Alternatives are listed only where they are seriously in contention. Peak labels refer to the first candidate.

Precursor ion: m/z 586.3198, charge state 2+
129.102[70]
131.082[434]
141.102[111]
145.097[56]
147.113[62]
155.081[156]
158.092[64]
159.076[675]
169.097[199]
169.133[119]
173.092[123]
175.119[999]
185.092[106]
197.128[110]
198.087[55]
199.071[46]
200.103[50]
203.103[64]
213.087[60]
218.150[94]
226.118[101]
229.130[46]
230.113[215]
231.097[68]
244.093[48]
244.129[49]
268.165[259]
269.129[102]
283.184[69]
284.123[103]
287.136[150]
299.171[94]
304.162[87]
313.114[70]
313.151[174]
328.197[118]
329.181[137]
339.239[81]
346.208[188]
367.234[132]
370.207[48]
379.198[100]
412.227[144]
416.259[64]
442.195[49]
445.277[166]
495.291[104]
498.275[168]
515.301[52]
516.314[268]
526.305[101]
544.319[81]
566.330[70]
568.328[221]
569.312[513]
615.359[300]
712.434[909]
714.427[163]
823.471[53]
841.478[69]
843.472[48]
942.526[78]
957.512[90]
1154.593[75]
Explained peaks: y1 +K (147.11) | y2 +A (218.15) | y3 +Q (346.21) | y4 +V (445.28) | y5 +A (516.31) | y7 +PV (712.43) | y8 +E (841.48) | y9 +T (942.53) | b2 +SA (159.08) | b3 +A (230.11) | y1-18 (129.10) | y3-18 (328.20) | y3-17 (329.18) | y8-18 (823.47) | y10-18(2+) (498.28) | b4-18 (313.15) | b5-18 (442.20) | a2 (131.08) | internal AAT-18 (226.12) | internal AAT (244.13) | internal PVA (268.17) | internal AVQ (299.17) | internal PVAV (367.23) | internal AVQA (370.21) | internal PVAVQ (495.29) | internal PVAVQA (566.33)
Leading candidate: SAATEPVAVQAK (prob. 99%)
Modifications: none
Elemental formula: C50H86N14O18
Theoretical neutral mass: 1170.6245 Da
Cleavages seen: 9 of 11
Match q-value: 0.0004
Protein match: carbonyl reductase (NADPH) (LOC118280647, A0A9R0DY52)
Taxon: Spodoptera frugiperda
Observed mass: 1170.625 Da

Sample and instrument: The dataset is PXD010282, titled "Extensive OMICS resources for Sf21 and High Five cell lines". Species listed for the study: Spodoptera frugiperda and Trichoplusia ni. Experimental condition: strain: Sf21; material: cells; extract: tryptic peptides, high pH reversed-phase prefractionated; method: MaxQuant Andromeda peak list, HCD FTMS. The digest was prepared with trypsin. Note that fragments of known charge are reported as if singly charged.